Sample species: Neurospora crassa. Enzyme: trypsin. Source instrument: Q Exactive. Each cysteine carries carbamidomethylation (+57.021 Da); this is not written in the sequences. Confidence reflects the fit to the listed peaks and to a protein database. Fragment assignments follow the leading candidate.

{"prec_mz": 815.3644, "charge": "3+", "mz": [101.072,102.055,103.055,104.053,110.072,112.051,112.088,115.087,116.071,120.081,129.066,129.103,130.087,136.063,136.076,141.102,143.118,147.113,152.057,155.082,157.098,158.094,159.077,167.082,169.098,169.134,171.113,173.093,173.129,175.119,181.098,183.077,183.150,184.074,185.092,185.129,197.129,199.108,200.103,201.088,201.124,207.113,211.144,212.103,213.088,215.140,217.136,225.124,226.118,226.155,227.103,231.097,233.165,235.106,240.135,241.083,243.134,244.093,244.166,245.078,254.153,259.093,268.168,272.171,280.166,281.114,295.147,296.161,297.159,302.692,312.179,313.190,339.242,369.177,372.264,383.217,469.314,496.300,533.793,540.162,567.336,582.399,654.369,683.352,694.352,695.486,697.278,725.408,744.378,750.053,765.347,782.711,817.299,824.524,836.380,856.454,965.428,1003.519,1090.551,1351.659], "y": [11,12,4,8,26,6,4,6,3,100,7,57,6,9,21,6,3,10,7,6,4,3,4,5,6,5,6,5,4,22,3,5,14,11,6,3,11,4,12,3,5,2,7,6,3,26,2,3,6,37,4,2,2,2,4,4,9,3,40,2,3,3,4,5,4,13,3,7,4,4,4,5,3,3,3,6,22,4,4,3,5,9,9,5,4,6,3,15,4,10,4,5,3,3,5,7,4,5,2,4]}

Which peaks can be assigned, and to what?
mz,ion
147.113,y1+
244.166,y2+
372.264,y3+
469.314,y4+
582.399,y5+
695.486,y6+
824.524,y7+
129.103,b2++
765.347,b6+
836.380,b7+
965.428,b8+
130.087,y1-NH3+
226.155,y2-H2O+
697.278,b12-H3PO4++
782.711,precursor-H3PO4+++
339.242,internal LPK
102.055,E immonium
136.076,Y immonium

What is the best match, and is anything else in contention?
KKDDDYAEEDS[Phospho]DEELLPKPK (very high, 99%)

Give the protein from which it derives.
Replication factor C subunit 1 (NCU06767, Q7SCC0), residues 180 to 199.

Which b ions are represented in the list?
b2, b6, b7 and b8.

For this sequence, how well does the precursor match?
Compared with the calculated m/z (815.3633), the error amounts to +1.4 ppm.